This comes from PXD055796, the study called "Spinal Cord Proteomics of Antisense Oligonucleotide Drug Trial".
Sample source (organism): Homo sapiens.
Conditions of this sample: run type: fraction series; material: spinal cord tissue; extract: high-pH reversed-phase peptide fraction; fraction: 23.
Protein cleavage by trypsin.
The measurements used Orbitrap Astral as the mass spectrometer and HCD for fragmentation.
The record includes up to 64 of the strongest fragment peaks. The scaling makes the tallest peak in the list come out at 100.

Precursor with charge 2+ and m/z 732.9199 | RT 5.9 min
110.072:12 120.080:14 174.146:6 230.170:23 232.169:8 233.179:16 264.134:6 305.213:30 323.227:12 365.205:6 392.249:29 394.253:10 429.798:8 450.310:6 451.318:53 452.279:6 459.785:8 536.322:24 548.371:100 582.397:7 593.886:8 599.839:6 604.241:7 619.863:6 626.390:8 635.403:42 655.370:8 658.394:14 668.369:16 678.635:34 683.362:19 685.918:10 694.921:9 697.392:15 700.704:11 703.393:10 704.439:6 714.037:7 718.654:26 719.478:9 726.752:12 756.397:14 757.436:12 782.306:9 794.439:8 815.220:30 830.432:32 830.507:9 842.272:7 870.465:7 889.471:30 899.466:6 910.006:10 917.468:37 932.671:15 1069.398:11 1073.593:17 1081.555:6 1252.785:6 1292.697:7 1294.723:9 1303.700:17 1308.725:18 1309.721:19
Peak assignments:
y1 +K(+304.21)	451.318
y2 +P	548.371
y3 +S	635.403
y7	1073.593
b1 +(+304.21)-S	392.249
b4 +SGF	683.362
b5 +F	830.432
b6 +S	917.468
a4	655.370
a6	889.471
F immonium	120.080
intact tag	305.213
Shortlist:
- (+304.21)-SSGFFSPK(+304.21) - very high
Mass error: -1.2 ppm
Cleavages seen: 5 of 7
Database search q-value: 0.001